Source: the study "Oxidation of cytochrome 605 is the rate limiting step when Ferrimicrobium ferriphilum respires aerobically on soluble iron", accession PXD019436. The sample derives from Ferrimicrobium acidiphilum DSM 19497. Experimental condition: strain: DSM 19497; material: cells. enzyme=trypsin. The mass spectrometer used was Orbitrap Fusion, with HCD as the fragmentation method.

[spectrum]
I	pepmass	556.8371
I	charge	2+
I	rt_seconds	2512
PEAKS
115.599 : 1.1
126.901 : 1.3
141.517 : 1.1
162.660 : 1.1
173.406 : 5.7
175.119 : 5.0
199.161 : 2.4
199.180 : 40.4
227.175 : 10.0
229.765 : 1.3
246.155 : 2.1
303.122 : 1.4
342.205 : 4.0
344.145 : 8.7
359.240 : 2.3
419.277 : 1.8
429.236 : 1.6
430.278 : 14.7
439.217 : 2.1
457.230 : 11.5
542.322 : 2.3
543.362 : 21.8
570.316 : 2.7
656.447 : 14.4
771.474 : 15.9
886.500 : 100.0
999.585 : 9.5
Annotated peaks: 175.119 = y1 | 199.180 = a2 | 227.175 = b2 | 246.155 = y2 | 342.205 = b3 | 344.145 = int IN[Deamidated]D | 359.240 = y3 | 429.236 = a4 | 430.278 = y4 | 439.217 = b4-H2O | 457.230 = b4 | 542.322 = a5 | 543.362 = y5 | 570.316 = b5 | 656.447 = y6 | 771.474 = y7 | 886.500 = y8 | 999.585 = y9
Candidate: LIN[Deamidated]DLIALAR - 99%
Modifications: deamidation on N3 | Formula: C50H89N13O15 | Precursor error: -0.4 ppm | Intensity explained: 94% | Cleavages seen: 9 of 9 | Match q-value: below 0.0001 | Organism: Ferrimicrobium acidiphilum | Neutral mass: 1111.660 Da | Order taken from the database: none